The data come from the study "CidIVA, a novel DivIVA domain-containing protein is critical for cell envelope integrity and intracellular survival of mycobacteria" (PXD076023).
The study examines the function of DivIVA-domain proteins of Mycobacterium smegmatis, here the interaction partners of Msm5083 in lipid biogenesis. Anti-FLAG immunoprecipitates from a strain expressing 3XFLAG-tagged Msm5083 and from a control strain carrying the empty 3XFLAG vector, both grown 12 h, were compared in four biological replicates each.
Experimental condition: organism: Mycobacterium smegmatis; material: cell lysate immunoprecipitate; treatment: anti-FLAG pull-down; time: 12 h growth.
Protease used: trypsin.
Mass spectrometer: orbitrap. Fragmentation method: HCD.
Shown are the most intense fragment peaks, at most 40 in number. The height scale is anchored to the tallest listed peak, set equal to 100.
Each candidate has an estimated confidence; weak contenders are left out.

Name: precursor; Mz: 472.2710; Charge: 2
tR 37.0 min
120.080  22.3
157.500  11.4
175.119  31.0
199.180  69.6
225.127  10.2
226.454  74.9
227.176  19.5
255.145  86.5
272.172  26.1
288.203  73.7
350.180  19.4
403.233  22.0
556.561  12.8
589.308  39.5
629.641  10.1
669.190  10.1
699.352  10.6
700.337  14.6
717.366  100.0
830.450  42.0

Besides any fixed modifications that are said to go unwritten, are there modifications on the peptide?
No reportable modification.

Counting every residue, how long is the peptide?
7 residues.

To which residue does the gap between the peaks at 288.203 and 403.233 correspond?
The interval measures 115.030 and matches aspartate (D), residue mass 115.027.

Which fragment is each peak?
175.119 = y1 +R; 288.203 = y2 +L; 403.233 = y3 +D; 589.308 = y4 +W; 717.366 = y5 +Q; 830.450 = y6 +L; 227.176 = b2 +IL; 699.352 = y5-H2O; 700.337 = y5-NH3; 350.180 = y5-H2O²⁺; 199.180 = a2

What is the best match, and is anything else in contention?
ILQWDLR
Confidence in the match: confident, 99%

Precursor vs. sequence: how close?
By calculation the m/z is 472.2716, which means an error of -1.3 ppm.

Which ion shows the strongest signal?
At m/z 717.366 the ion is y5, which denotes the last 5 residues (QWDLR), charge 1+.

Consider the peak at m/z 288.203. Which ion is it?
m/z: 288.203 | Ion: y2 | Description: the last 2 residues (LR), charge 1+